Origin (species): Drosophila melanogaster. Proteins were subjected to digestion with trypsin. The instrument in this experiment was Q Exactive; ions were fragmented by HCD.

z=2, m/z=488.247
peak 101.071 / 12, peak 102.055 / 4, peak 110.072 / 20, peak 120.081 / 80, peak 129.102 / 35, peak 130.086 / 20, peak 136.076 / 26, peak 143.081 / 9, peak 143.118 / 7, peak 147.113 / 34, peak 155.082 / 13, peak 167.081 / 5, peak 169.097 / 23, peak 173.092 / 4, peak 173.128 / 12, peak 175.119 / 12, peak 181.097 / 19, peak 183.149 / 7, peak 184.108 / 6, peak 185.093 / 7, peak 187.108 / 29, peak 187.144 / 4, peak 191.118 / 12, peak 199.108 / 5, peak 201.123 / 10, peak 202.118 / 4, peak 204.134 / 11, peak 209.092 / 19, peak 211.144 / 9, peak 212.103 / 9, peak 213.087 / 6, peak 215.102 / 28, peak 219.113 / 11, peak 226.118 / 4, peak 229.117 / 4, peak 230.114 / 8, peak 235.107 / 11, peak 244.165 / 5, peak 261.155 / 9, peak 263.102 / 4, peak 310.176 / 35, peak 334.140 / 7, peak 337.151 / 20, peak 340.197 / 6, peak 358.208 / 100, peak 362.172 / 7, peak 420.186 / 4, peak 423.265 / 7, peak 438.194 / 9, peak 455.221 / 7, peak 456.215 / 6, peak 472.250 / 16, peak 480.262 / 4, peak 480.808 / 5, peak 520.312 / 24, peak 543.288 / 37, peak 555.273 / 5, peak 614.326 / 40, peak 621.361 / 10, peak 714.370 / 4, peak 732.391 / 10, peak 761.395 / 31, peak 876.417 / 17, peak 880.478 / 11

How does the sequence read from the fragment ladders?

Charge 2+ and m/z 488.247 put the neutral mass of the precursor at 974.479 Da.

y ladder from the C-terminus, baseline water + proton = 19.018:
y1 147.113: +128.095 = K
y2 204.134: +57.021 = G
y3 261.155: +57.021 = G
y4 358.208: +97.053 = P
y5 472.250: +114.042 = N
y6 543.288: +71.038 = A
y7 614.326: +71.038 = A
y8 761.395: +147.069 = F
y9 876.417: +115.022 = D
Remaining mass between the last y ion and MH+: 99.07 = V

For the b series, read from the N-terminus and start from a proton (1.007):
b2 215.102: +214.095 = a gap that could be D + V
b3 362.172: +147.070 = F

Peptide match VDFAANPGGK; calc. mass 974.482 Da.

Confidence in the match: firm, 99%
Assignments:
mz,ion
120.081,imm F
129.102,y(1)-H2O
130.086,y(1)-NH3
143.081,int(AA)
147.113,y(1)
155.082,int(PG)
184.108,int(NP-CO)
187.108,a(2)
191.118,int(FA-CO)
204.134,y(2)
212.103,int(NP)
215.102,b(2)
219.113,int(FA)
235.107,int(DF-CO)
261.155,y(3)
263.102,int(DF)
334.140,int(DFA)
340.197,y(4)-H2O
358.208,y(4)
362.172,b(3)
455.221,y(5)-NH3
472.250,y(5)
543.288,y(6)
614.326,y(7)
761.395,y(8)
876.417,y(9)